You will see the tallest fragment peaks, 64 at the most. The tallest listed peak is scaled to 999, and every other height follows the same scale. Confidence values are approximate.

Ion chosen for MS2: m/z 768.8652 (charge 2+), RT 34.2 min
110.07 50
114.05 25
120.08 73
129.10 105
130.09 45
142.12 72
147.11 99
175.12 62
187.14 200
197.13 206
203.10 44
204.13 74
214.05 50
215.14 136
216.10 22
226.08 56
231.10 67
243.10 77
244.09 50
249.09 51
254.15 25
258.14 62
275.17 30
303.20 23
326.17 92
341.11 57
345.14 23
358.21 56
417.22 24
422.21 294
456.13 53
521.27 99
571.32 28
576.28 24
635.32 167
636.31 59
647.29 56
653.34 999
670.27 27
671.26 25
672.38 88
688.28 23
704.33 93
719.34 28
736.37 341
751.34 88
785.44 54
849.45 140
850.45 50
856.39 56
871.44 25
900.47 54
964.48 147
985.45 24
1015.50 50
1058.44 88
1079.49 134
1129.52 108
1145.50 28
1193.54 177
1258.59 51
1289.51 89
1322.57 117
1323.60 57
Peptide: LTENDDLTNVM(+15.99)QK
Reliability: high
Chemical formula: C62H105N17O26S
Calculated mass: 1535.7137 Da
Measured neutral mass: 1535.716 Da
Explained peaks: 129.10 y1-H2O, 130.09 y1-NH3, 147.11 y1, 187.14 a2, 197.13 b2-H2O, 203.10 int TE-CO, 215.14 b2, 226.08 int EN-H2O, 231.10 int TE, 244.09 int EN, 258.14 y2-NH3, 275.17 y2, 326.17 b3-H2O, 345.14 int TEN, 358.21 y3-CH4SO, 422.21 y3, 521.27 y4, 571.32 y5-CH4SO, 635.32 y5, 670.27 b6-H2O, 671.26 b6-NH3, 688.28 b6, 719.34 y6-NH3, 736.37 y6, 785.44 y7-CH4SO, 849.45 y7, 900.47 y8-CH4SO, 964.48 y8, 1015.50 y9-CH4SO, 1079.49 y9, 1193.54 y10, 1258.59 y11-CH4SO, 1322.57 y11

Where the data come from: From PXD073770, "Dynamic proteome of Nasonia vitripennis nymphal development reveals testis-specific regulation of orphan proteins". The sample material stems from Nasonia vitripennis. For digestion, trypsin was used. Spectra from Q Exactive HF.